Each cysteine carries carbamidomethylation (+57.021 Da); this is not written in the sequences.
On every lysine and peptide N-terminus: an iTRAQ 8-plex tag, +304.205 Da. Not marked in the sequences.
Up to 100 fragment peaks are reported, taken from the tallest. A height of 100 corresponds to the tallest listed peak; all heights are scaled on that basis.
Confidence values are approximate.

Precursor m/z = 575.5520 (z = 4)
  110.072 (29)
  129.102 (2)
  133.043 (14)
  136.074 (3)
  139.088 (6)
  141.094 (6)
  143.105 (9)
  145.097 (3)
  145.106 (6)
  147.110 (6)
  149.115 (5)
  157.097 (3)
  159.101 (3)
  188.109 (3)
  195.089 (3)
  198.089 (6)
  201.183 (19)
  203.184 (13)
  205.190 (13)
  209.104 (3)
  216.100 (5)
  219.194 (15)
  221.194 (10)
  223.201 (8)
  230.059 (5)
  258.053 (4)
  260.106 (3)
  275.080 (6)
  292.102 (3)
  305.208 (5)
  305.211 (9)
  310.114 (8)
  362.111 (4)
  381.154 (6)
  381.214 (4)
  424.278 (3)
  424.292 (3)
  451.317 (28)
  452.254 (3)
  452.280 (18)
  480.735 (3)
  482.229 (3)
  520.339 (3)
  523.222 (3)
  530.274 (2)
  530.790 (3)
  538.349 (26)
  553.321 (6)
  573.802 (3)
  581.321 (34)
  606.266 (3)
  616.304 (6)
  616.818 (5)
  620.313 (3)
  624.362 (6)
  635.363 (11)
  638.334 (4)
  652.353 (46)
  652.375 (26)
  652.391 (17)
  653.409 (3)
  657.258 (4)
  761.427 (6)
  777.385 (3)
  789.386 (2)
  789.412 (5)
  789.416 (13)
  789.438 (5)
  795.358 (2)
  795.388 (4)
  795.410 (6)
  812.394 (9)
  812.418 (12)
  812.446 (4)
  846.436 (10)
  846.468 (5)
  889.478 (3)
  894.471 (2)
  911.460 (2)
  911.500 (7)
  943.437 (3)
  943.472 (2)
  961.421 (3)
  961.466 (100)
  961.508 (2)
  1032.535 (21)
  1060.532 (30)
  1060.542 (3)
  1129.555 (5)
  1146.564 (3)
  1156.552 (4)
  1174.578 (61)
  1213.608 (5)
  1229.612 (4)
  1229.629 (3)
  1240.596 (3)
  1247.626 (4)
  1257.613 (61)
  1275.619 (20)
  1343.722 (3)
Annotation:
y1	451.317
y2	538.349
y3	652.391
y4	812.418
b1	452.280
b2	581.321
b3	652.353
b4	789.416
b5	846.436
b6	961.466
b7	1060.532
b8	1174.578
b9	1275.619
y2-18	520.339
y3-17	635.363
y4-17	795.388
y5-17	894.471
b9-18	1257.613
a2	553.321
a3	624.362
a4	761.427
a7	1032.535
a9	1247.626
internal-HG	195.089
internal-AH	209.104
internal-VC	260.106
internal-CN	275.080
internal-HGD	310.114
internal-CNS	362.111
imm(H)	110.072
imm(C(cam))	133.043
tag ion	305.211
ID: FEAHGDVNTIVCNSK (confident)
Matched intensity: 64%
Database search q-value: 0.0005
Species: Felis catus
Measured neutral mass: 2298.179 Da
Order taken from the database: I10-V11

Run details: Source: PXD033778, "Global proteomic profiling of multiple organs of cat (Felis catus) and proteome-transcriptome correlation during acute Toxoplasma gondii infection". Sample: Felis catus. Sample details: time: 7 days post-infection. Peptides were generated by digestion with trypsin. Which instrument? TripleTOF 5600.